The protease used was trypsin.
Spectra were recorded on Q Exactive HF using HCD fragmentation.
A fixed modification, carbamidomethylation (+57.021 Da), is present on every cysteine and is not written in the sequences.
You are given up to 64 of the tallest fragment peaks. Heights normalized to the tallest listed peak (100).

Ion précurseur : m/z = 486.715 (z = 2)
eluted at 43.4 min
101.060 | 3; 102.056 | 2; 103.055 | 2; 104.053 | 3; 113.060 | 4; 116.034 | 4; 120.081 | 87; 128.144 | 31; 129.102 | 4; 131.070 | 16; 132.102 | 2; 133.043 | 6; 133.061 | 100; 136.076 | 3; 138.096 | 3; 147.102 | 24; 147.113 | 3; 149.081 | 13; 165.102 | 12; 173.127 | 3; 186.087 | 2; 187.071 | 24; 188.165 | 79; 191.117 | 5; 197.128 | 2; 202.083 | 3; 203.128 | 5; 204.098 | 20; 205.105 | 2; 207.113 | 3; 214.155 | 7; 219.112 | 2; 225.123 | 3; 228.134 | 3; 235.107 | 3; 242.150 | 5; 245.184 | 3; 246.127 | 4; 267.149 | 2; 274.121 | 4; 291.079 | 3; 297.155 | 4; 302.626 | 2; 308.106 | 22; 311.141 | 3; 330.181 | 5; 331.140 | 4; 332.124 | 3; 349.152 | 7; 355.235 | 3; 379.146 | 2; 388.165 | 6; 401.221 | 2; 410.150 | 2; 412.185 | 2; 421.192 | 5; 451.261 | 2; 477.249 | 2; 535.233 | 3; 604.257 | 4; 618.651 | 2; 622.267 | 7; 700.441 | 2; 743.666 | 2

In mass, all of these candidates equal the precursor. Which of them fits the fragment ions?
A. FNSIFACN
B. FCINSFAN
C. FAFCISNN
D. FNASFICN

Option B.

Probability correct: 0.99
Ions assigned:
116.034 y(1)-NH3
120.081 F immonium
133.043 C(cam) immonium
133.061 y(1)
186.087 y(2)-H2O
187.071 y(2)-NH3
191.117 internal FA-CO
202.083 internal NS
204.098 y(2)
207.113 internal SF-CO
219.112 internal FA
228.134 internal IN
235.107 internal SF
246.127 internal CI-CO
274.121 internal CI
308.106 b(2)
331.140 internal NSF-H2O
349.152 internal NSF
388.165 internal CIN
421.192 b(3)
535.233 b(4)
604.257 b(5)-H2O
622.267 b(5)